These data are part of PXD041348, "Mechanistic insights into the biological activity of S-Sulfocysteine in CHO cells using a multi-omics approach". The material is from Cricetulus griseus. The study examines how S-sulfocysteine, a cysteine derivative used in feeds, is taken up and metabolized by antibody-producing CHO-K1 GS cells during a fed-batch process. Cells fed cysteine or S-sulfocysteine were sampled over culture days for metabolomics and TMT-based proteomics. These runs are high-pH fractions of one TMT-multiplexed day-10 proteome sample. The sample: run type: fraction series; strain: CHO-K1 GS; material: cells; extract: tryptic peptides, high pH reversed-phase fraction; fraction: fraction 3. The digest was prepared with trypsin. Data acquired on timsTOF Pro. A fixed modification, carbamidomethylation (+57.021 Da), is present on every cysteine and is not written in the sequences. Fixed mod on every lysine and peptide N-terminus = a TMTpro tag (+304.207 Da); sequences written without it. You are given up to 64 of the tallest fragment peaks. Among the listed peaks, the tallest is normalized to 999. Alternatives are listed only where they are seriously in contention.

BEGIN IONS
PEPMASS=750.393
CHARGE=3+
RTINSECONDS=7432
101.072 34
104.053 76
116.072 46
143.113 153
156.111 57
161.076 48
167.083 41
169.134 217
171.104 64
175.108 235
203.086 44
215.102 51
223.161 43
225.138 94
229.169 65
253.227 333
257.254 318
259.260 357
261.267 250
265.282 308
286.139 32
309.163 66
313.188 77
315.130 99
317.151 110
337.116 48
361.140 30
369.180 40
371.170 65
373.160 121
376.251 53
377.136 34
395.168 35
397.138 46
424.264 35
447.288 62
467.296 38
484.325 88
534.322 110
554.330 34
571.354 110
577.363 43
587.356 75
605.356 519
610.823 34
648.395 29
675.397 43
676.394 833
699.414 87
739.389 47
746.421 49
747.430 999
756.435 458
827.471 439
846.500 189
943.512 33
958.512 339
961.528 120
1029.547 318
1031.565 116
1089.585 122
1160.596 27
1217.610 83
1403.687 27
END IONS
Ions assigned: y4 484.325 | y5 571.354 | y6 699.414 | y7 756.435 | y8 827.471 | y9 958.512 | y10 1029.547 | y11 1160.596 | y12 1217.610 | y14 1403.687 | b1 376.251 | b2 447.288 | b3 534.322 | b4 605.356 | b5 676.394 | b6 747.430 | b7 846.500 | b8 961.528 | b10 1089.585 | y4-NH3 467.296 | y5-NH3 554.330 | b8-H2O 943.512 | a4 577.363 | a5 648.395 | internal-MA 203.086 | internal-VD 215.102 | internal-AVD 286.139 | internal-AAAV 313.188 | immonium Q 101.072 | immonium M 104.053
Top hit: AASAAAVDAGMAMAGQSPVLR (confidence 0.99)
Modified residues: only the fixed ones; Formula: C88[13C]7H162N26[15N]2O30S2; Matched intensity: 60%; Cleavages seen: 17 of 20; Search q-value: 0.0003; Residues whose order the peaks leave open: P18-R21